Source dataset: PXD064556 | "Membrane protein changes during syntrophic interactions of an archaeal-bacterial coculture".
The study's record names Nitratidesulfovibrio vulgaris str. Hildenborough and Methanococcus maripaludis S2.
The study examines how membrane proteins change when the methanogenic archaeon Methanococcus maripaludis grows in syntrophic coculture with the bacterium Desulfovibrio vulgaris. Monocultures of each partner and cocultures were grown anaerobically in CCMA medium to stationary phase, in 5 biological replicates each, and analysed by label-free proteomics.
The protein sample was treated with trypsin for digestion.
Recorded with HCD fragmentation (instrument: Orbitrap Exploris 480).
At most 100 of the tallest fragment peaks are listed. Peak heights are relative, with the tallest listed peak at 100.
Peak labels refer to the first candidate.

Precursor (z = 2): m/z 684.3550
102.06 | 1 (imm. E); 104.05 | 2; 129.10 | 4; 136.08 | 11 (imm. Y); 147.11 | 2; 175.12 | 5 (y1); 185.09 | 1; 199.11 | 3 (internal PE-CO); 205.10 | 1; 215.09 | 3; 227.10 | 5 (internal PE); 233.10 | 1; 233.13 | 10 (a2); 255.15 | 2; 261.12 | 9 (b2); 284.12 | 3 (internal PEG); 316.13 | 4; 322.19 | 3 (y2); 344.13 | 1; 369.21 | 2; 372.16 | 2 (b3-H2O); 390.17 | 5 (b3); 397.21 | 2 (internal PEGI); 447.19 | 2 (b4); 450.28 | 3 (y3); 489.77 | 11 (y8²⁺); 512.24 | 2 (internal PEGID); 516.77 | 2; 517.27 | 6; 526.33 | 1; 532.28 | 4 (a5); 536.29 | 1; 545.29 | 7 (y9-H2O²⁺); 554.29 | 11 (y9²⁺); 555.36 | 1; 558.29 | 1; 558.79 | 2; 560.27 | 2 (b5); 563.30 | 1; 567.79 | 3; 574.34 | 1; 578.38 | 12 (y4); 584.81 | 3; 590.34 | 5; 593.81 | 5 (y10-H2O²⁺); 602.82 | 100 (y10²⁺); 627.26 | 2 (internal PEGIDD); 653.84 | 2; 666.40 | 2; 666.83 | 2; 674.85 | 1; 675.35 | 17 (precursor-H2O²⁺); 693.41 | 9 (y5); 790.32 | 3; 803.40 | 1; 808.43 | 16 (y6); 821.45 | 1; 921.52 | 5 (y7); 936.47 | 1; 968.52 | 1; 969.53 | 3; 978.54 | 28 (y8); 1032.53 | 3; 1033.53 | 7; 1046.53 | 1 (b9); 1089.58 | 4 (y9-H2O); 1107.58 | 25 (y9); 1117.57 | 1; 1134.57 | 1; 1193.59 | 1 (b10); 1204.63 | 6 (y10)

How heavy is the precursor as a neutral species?
Evaluating 2 × (m/z − 1.00728) gives 1366.695 Da.

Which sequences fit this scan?
YPEGIDDKKFR (secure)

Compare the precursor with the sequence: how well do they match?
With a calculated m/z of 684.3513, the error comes to +5.4 ppm.